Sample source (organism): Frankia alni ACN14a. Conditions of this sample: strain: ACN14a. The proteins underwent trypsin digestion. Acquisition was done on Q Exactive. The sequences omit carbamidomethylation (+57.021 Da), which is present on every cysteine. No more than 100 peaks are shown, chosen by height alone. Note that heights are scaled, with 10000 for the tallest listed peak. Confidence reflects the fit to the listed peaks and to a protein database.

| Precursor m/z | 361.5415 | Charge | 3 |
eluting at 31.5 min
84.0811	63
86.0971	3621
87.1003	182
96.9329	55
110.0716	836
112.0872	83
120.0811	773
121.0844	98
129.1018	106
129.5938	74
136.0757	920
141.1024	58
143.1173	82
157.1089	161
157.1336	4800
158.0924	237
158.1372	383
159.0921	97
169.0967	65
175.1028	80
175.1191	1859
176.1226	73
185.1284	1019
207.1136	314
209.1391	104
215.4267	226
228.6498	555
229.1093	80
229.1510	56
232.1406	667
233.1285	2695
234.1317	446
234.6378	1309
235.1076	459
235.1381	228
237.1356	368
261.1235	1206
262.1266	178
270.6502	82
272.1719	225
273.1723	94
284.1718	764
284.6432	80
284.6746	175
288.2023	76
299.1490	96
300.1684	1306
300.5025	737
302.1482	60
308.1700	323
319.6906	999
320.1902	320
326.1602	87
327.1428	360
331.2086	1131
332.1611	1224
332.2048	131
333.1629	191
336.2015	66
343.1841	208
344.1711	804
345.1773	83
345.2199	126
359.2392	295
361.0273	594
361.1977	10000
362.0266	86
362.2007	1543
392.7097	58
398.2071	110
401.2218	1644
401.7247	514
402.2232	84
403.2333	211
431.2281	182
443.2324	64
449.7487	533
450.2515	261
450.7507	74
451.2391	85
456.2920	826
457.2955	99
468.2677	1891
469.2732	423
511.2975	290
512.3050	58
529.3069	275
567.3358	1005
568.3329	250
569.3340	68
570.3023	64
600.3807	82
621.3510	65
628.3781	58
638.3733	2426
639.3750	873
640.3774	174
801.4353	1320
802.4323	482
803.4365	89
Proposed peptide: ALPYAVHVGR (99%)
Formula: C50H79N15O12
Theoretical neutral mass: 1081.6033 Da
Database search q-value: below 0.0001
From protein: 3-oxoacyl-[acyl-carrier protein] reductase (FRAAL3560, Q0RJV7)
Residues: 64-73
Taxon: Frankia alni
Measured neutral mass: 1081.603 Da
Labelled peaks:
| m/z | ion |
|---|---|
| 86.0971 | imm(L/I) |
| 87.1003 | imm(L/I) isotope |
| 110.0716 | imm(H) |
| 112.0872 | imm(R-NH3) |
| 136.0757 | imm(Y) |
| 157.1089 | y1-H2O+ |
| 157.1336 | a2+ |
| 158.0924 | y1-NH3+ |
| 158.1372 | a2+ isotope |
| 175.1191 | y1+ |
| 176.1226 | y1+ isotope |
| 185.1284 | b2+ |
| 207.1136 | internal YA-CO |
| 209.1391 | internal VH-CO |
| 232.1406 | y2+ |
| 233.1285 | internal PY-CO |
| 234.1317 | internal PY-CO isotope |
| 234.6378 | y4++ |
| 235.1076 | internal YA |
| 235.1381 | y4++ isotope |
| 237.1356 | internal VH |
| 261.1235 | internal PY |
| 262.1266 | internal PY isotope |
| 284.1718 | y5++ |
| 284.6746 | y5++ isotope |
| 300.1684 | y8+++ |
| 300.5025 | y8+++ isotope |
| 308.1700 | internal AVH |
| 319.6906 | y6++ |
| 320.1902 | y6++ isotope |
| 331.2086 | y3+ |
| 332.1611 | internal PYA |
| 333.1629 | internal PYA isotope |
| 336.2015 | internal VHV |
| 392.7097 | y7-NH3++ |
| 401.2218 | y7++ |
| 401.7247 | y7++ isotope |
| 402.2232 | y7++ 2nd isotope |
| 431.2281 | internal PYAV |
| 449.7487 | y8++ |
| 450.2515 | y8++ isotope |
| 450.7507 | y8++ 2nd isotope |
| 451.2391 | y4-NH3+ |
| 468.2677 | y4+ |
| 469.2732 | y4+ isotope |
| 567.3358 | y5+ |
| 621.3510 | y6-NH3+ |
| 638.3733 | y6+ |
| 639.3750 | y6+ isotope |
| 640.3774 | y6+ 2nd isotope |
| 801.4353 | y7+ |
| 802.4323 | y7+ isotope |
| 803.4365 | y7+ 2nd isotope |
Probably co-isolated: GRTLTVPALR, 3+, precursor 361.89. Ions: y2+ 288.2023, y3+ 359.2392, y4+ 456.2920, b5+ 529.3069, b6+ 628.3781